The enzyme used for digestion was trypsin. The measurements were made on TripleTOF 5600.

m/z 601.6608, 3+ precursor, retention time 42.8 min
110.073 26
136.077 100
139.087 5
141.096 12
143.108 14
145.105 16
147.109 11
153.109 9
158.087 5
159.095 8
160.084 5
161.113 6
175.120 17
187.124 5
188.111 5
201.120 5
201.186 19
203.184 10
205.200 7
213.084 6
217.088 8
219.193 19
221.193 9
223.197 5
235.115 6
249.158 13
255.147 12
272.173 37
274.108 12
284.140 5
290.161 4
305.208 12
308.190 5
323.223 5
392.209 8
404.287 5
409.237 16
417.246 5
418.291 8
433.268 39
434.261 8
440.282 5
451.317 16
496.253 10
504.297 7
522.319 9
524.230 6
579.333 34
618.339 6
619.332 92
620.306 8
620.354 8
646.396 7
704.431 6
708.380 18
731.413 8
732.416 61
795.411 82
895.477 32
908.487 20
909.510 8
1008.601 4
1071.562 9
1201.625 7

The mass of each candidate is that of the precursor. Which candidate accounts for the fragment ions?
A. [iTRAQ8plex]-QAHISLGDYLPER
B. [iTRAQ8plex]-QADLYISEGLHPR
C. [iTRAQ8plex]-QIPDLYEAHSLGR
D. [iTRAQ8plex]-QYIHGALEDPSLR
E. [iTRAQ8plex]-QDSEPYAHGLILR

Candidate B: [iTRAQ8plex]-QADLYISEGLHPR.

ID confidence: 99%
Peak assignments:
mz,ion
110.073,imm H
136.077,imm Y
175.120,y1
255.147,y2-NH3
272.173,y2
392.209,y3-NH3
409.237,y3
433.268,b1
522.319,y4
579.333,y5
619.332,b3
708.380,y6
732.416,b4
795.411,y7
895.477,b5
908.487,y8
1071.562,y9